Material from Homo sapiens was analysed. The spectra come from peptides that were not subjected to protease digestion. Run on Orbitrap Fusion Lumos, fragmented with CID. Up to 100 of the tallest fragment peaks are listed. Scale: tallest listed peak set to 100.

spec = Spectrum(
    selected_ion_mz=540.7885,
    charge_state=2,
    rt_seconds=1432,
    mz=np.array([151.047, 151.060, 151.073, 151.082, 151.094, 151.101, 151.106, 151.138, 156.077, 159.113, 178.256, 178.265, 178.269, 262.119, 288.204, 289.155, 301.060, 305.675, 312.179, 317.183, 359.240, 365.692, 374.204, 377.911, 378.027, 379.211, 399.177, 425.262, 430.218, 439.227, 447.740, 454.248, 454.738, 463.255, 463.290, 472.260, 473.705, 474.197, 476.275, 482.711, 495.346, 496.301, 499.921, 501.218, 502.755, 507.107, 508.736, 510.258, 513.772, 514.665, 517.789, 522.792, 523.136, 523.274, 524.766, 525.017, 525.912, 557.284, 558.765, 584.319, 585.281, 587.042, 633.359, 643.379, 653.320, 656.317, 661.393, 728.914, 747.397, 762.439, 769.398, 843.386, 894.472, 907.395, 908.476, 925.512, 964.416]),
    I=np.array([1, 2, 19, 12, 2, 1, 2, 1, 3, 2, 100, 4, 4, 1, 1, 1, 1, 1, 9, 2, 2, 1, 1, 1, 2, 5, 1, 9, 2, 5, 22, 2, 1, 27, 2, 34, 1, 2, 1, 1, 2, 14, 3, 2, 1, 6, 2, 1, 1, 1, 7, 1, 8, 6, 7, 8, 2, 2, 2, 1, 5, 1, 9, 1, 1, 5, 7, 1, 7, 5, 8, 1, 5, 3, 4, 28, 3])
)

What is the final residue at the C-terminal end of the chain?
That is histidine (H).

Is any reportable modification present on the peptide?
No reportable modification.

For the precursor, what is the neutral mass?
1079.562 Da [(m/z − 1.00728) × 2].

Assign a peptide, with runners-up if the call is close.
SVFNHAIRH
Posterior probability: 0.99
Other possibilities: none close

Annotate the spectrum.
  925.512 b8+
  463.255 b8++
  447.740 y7++
  496.301 y4+
  633.359 y5+
  312.179 y2+
  425.262 y3+
  769.398 b7+
  747.397 y6+
  585.281 b5+
  894.472 y7+
  656.317 b6+
  439.227 y7-NH3++
  908.476 b8-NH3+
  156.077 y1+
  317.183 y5++
  454.248 b8-H2O++
  557.284 a5+
  159.113 a2+
  365.692 y6-NH3++
  374.204 y6++
  399.177 FNH internal
  454.738 b8-NH3++

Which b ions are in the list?
b5, b6, b7 and b8.

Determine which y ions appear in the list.
y1, y2, y3, y4, y5, y6 and y7.

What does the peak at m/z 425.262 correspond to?
The m/z 425.262 peak is y3+, meaning the last 3 residues (IRH), charge 1+.